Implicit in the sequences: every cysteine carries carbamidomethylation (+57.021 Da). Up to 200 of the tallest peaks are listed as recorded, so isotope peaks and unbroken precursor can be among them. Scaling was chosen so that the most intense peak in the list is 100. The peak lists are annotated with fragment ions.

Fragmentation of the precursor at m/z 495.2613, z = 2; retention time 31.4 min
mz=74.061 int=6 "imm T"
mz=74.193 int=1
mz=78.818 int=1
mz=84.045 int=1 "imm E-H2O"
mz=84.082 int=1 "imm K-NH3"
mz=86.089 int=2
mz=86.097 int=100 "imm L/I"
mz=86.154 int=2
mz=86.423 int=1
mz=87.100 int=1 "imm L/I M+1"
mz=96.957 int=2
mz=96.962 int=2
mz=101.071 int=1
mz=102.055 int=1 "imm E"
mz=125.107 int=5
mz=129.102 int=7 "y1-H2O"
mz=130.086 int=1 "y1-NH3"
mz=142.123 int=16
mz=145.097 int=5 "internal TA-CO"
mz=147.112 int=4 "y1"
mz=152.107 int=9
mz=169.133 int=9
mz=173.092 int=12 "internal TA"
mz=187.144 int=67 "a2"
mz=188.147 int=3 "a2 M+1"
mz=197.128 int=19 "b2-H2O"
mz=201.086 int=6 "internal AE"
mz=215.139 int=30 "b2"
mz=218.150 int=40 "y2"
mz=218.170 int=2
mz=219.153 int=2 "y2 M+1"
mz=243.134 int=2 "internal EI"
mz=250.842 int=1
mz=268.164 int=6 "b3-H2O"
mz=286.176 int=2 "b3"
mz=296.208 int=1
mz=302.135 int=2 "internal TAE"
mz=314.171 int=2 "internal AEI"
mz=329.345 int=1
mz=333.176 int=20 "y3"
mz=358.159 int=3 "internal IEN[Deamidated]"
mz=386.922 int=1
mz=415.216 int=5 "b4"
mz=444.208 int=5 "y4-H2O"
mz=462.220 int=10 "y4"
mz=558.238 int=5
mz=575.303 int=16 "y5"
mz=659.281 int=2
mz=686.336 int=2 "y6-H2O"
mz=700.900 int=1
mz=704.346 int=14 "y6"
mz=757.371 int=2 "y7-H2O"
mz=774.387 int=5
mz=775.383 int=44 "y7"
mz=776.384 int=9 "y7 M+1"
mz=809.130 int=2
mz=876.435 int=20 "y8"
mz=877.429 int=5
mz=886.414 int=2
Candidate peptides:
1. LTAEIEN[Deamidated]AK (confident)
PTMs: deamidation on N7
Molecular formula: C42H72N10O17
Precursor mass error: +0.4 ppm
Intensity explained: 85%
Backbone bonds with an ion: 8 of 8
Source protein: Keratin, type II cuticular Hb5 (KRT85, P78386)
Position in protein: 349-357
Species: Homo sapiens
Measured neutral mass: 988.508 Da
Residues whose order the peaks leave open: none

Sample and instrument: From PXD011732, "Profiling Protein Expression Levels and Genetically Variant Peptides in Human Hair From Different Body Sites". Derived from Homo sapiens. The proteins underwent trypsin digestion. Which instrument and fragmentation? Q Exactive and HCD.